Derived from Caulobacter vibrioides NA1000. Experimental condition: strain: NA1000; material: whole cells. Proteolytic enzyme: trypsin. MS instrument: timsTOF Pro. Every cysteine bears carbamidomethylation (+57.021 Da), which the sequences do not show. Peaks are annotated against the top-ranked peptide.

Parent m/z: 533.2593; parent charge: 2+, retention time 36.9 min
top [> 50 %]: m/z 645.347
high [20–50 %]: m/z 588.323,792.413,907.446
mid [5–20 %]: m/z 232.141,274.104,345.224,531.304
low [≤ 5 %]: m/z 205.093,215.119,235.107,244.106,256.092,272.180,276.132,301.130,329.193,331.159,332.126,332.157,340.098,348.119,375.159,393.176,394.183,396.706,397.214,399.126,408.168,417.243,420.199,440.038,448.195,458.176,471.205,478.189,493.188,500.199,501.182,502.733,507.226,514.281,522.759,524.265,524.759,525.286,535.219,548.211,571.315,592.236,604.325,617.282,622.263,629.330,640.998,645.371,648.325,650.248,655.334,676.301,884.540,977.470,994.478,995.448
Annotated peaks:
232.14,y2+
345.22,y3+
531.30,y4+
588.32,y5+
645.35,y6+
792.41,y7+
396.71,y7++
907.45,y8+
994.48,y9+
274.10,b3+
478.19,b5+
535.22,b6+
514.28,y4-NH3+
256.09,b3-H2O+
244.11,GW internal
301.13,GGW internal
448.20,FGGW internal
Match: ASDFGGWLGR (99%)
Formula: C48H68N14O14 | Calculated mass: 1064.5039 Da | Explained intensity: 78% | Backbone bonds with an ion: 8 of 9 | Source protein: Lipid A biosynthesis lauroyl acyltransferase (CCNA_02333, A0A0H3C8T4) | Protein positions: 36-45 | Organism: Caulobacter vibrioides